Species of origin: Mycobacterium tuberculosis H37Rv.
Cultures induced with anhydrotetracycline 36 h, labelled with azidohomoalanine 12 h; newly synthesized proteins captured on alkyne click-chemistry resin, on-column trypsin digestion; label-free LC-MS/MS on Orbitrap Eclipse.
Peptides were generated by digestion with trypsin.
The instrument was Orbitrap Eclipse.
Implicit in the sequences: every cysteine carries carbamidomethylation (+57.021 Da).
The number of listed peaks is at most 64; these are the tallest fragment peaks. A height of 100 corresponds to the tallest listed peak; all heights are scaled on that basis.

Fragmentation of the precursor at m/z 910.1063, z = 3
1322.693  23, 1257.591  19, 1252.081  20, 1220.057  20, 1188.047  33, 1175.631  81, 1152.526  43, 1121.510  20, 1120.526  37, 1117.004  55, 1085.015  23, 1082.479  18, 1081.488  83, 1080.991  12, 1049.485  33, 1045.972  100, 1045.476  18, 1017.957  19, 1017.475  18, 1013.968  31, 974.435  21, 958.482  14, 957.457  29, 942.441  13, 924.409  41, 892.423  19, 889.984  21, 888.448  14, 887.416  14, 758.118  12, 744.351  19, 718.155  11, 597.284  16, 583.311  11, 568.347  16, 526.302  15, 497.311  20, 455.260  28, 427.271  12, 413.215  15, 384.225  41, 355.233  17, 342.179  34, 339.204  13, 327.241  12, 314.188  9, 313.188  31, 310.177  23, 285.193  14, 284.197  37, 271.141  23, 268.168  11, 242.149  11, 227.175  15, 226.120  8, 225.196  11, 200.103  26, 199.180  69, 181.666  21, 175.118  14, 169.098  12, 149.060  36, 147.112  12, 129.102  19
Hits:
1) LIGAAAAAGSVGQADAM[+15.9949]HYAAAFSEAYK 90%
Modifications: oxidation on M17
Mass error: +0.3 ppm
Intensity explained: 30%
Bonds covered: 13 of 27
From protein: NAD-specific glutamate dehydrogenase (gdh, O53203)
Organism: Mycobacterium tuberculosis
Observed mass: 2727.297 Da
Annotated peaks:
mz,ion
129.102,y1-H2O
147.112,y1
199.180,a2
200.103,int(GAA)
227.175,b2
242.149,int(IGA)
271.141,int(GAAA)
284.197,b3
310.177,y2
313.188,int(IGAA)
327.241,a4
355.233,b4
497.311,b6
568.347,b7
597.284,y5
744.351,y6
957.457,y9
1045.476,y20 2+
1080.991,y21 2+
1120.526,y10
1257.591,y11